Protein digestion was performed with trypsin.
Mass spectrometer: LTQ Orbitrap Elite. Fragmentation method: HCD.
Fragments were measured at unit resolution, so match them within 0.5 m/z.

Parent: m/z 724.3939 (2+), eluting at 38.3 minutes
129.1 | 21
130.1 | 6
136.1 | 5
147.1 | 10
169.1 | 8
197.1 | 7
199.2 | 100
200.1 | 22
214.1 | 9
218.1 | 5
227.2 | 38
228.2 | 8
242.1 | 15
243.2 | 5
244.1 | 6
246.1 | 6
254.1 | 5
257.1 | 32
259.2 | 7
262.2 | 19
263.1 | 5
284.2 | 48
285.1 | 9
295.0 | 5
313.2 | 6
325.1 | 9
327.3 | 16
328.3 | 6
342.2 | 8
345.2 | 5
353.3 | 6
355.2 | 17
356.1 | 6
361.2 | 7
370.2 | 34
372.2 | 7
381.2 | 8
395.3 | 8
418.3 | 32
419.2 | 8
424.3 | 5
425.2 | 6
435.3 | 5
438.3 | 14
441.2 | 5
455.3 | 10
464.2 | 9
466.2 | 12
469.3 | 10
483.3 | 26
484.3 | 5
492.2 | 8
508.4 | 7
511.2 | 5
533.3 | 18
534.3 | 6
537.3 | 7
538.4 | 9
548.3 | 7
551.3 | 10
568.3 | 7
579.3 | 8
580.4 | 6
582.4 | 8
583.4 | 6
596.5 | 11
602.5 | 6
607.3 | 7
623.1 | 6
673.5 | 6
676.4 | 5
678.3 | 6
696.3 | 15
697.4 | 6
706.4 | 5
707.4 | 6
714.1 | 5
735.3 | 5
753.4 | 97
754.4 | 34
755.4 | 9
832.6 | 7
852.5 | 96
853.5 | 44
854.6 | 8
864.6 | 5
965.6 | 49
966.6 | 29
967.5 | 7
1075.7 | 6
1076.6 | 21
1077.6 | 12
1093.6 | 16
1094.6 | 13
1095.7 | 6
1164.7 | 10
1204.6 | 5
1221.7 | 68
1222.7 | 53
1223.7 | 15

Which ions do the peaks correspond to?
y1-H2O 129.1 | Y immonium 136.1 | y1 147.1 | a2 199.2 | b2 227.2 | y2-H2O 244.1 | y2 262.2 | b3 284.2 | a4 327.3 | b4 355.2 | y3 361.2 | y4 418.3 | y4 13C 419.2 | a5 455.3 | b5-NH3 466.2 | b5 483.3 | b5 13C 484.3 | y5 533.3 | y5 13C 534.3 | y10-H2O++ 538.4 | b6-NH3 579.3 | b6 596.5 | y6 696.3 | y6 13C 697.4 | y7 753.4 | y7 13C 754.4 | y8 852.5 | y8 13C 853.5 | y9 965.6 | y9 13C 966.6 | y10-NH3 1076.6 | y10-NH3 13C 1077.6 | y10 1093.6 | y10 13C 1094.6 | y11 1164.7 | y12-NH3 1204.6 | y12 1221.7 | y12 13C 1222.7

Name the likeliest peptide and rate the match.
LLGAQIVGYDGVDK
Confidence in the match: 99%

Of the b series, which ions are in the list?
b2, b3, b4, b5 and b6.

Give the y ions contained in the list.
y1, y2, y3, y4, y5, y6, y7, y8, y9, y10, y11 and y12.